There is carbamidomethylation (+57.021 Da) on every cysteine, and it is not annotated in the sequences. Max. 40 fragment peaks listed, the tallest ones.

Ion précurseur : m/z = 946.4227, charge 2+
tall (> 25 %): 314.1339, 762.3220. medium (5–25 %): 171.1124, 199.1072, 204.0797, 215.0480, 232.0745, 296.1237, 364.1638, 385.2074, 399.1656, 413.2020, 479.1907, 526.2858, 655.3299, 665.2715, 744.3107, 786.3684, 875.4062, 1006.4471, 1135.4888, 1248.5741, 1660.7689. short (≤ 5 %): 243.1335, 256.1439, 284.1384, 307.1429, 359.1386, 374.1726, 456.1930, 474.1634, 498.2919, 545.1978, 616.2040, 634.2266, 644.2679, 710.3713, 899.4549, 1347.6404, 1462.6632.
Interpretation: ACPTDVLEMIPWDGCK
Certainty: 99%
Modifications: only the fixed ones; Error: -0.3 ppm; Share of listed intensity explained: 88%; Bond coverage: 12 of 15; Neutral mass: 1890.831 Da; Residues the ladder does not order: A1-C2, P3-T4, C15-K16
Annotated peaks: y2 at 307.1429; y3 at 364.1638; y4 at 479.1907; y5 at 665.2715; y6 at 762.3220; y7 at 875.4062; y8 at 1006.4471; y9 at 1135.4888; y10 at 1248.5741; y11 at 1347.6404; y12 at 1462.6632; y14 at 1660.7689; b2 at 232.0745; b5 at 545.1978; b6 at 644.2679; y6-H2O at 744.3107; a2 at 204.0797; int PT-CO at 171.1124; int PT at 199.1072; int LE at 243.1335; int PW-CO at 256.1439; int PW at 284.1384; int PTD-H2O at 296.1237; int PTD at 314.1339; int CPT at 359.1386; int LEM at 374.1726; int PWD at 399.1656; int PTDV at 413.2020; int CPTD at 474.1634; int PTDVL at 526.2858; int PTDVLE at 655.3299

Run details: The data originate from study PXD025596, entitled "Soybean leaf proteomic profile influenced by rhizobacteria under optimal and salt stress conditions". Source species: Glycine max. Sample conditions: material: leaf; setting: growth chamber, vermiculite; time: 28 days after planting. Digestion: trypsin. The instrument was Q Exactive HF.